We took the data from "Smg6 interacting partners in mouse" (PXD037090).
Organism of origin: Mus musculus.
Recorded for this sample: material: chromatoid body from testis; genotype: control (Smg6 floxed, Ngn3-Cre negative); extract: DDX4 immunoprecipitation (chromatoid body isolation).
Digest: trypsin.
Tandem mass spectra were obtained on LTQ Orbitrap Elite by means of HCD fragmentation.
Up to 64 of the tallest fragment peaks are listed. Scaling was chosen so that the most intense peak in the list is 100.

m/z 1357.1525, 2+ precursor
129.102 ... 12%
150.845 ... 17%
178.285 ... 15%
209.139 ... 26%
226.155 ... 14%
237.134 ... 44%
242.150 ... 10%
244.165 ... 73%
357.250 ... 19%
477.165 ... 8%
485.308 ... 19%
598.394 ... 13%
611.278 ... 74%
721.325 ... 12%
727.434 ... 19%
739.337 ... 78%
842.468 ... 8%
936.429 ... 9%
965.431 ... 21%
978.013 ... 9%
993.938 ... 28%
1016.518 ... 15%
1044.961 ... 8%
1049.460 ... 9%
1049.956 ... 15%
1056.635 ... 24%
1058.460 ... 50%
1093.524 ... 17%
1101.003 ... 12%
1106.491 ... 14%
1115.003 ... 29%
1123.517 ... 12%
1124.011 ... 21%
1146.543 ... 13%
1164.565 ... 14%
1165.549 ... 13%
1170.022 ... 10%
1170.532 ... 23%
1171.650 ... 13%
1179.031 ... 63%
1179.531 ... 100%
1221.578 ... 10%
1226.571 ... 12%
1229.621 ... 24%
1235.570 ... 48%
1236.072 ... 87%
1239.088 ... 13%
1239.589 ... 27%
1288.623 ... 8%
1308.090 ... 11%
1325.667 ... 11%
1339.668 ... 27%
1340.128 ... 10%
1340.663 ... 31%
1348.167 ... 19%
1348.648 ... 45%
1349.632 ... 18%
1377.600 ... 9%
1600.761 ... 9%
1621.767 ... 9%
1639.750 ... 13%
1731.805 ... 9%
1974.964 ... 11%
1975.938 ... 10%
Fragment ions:
244.165: y2+ +PK
357.250: y3+ +I
485.308: y4+ +Q
598.394: y5+ +I
727.434: y6+ +E
842.468: y7+ +D
1974.964: y18+
1239.088: y23++
1288.623: y24++ +V
237.134: b2+ +HV
611.278: b6+
739.337: b7+ +Q
965.431: b9+ +PE
1093.524: b10+ +K
1164.565: b11+ +A
1639.750: b16+
936.429: b18++ +TM
993.938: b19++ +D
1058.460: b20++ +E
1115.003: b21++ +I
1179.031: b22++ +Q
1235.570: b23++ +I
129.102: y1-H2O+
226.155: y2-H2O+
721.325: b7-H2O+
1146.543: b11-H2O+
1049.460: b20-H2O++
1049.956: b20-NH3++
1106.491: b21-NH3++
1170.022: b22-H2O++
1226.571: b23-H2O++
209.139: a2+
1348.648: prec-NH3++
242.150: internal-IQ
477.165: internal-ETMD
1170.532: b22-H2O++ isotope
1179.531: b22++ isotope
1236.072: b23++ isotope
1239.589: y23++ isotope
Proposed sequence: HVGTTDQPEKASSTAETMDEIQIPK (near certain, 99%)
Mods: none
Monoisotopic mass: 2712.2912 Da
Cleavages seen: 14 of 24